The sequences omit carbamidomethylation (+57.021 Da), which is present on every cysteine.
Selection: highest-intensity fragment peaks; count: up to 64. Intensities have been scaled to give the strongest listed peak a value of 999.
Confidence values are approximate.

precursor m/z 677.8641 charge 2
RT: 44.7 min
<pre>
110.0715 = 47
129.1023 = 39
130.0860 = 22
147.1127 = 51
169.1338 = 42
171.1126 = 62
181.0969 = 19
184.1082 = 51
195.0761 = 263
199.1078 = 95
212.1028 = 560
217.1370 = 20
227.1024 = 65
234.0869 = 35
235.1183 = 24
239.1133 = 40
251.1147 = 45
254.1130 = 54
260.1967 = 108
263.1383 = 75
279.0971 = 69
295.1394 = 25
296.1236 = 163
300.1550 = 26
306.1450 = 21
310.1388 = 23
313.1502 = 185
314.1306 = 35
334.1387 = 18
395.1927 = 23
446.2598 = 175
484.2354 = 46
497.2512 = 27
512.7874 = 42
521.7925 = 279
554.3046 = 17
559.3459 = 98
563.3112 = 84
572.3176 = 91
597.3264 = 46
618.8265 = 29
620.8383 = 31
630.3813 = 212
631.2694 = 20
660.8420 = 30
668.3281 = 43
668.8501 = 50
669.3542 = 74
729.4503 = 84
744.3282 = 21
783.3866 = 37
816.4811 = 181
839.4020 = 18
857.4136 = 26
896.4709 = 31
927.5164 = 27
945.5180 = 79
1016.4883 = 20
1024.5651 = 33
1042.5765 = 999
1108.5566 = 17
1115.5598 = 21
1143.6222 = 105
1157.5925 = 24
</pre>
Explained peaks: {"y_1": 147.11, "y_2": 260.20, "y_4": 446.26, "y_5": 559.35, "y_6": 630.38, "y_7": 729.45, "y_8": 816.48, "y_9": 945.52, "y_10": 1042.58, "y_10++": 521.79, "y_11": 1143.62, "y_11++": 572.32, "y_12++": 620.84, "b_2": 212.10, "b_3": 313.15, "y_1-H2O": 129.10, "y_1-NH3": 130.09, "y_9-H2O": 927.52, "y_10-H2O": 1024.57, "y_10-H2O++": 512.79, "y_11-H2O++": 563.31, "b_2-NH3": 195.08, "b_3-H2O": 295.14, "b_3-NH3": 296.12, "a_2": 184.11, "prec-NH3++": 669.35, "int. VA": 171.11, "int. PT-H2O": 181.10, "int. PT": 199.11, "int. PE": 227.10, "int. IGE": 300.16, "int. PESVAI": 597.33}
Call: NPTPESVAIGELK (99%)
Modified residues: none | Calculated monoisotopic mass: 1353.7140 Da | Mass error: -0.3 ppm | From protein: Rho GTPase-activating protein 19 (ARHGAP19, Q14CB8) | Position in protein: 444-456 | Species: Homo sapiens | Order taken from the database: G10-E11

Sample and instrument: This one is from Homo sapiens. Proteins were proteolysed with trypsin. Fragmentation type: HCD.